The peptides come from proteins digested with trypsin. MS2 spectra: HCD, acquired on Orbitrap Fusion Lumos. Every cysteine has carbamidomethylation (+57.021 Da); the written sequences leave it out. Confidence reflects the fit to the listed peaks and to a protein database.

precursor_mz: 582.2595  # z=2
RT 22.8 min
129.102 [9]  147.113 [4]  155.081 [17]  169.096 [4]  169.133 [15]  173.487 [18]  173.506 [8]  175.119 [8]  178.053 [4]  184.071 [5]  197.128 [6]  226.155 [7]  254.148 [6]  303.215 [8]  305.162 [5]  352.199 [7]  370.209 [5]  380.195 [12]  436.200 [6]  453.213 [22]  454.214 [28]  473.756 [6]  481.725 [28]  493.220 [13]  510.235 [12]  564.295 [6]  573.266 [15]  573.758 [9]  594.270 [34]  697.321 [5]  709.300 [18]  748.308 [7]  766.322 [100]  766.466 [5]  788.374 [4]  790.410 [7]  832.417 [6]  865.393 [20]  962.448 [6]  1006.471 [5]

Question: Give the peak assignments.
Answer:
mz,ion
155.08,int(GP)
169.13,int(PV-CO)
175.12,y1
184.07,b3-H2O
197.13,int(PV)
380.20,b5-H2O
436.20,y3
481.73,y9^2
493.22,y4
510.24,y10^2
573.27,prec-H2O^2
573.76,prec-NH3^2
594.27,y5
709.30,y6
748.31,y7-H2O
766.32,y7
865.39,y8
962.45,y9

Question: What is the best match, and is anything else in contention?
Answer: GSGPVGDTGTCR
Conf.: secure

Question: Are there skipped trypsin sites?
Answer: Zero missed sites.

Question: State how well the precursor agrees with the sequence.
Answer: The calculated m/z comes out at 582.2591, for an error of +0.7 ppm.

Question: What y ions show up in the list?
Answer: y1, y3, y4, y5, y6, y7, y8, y9 and y10.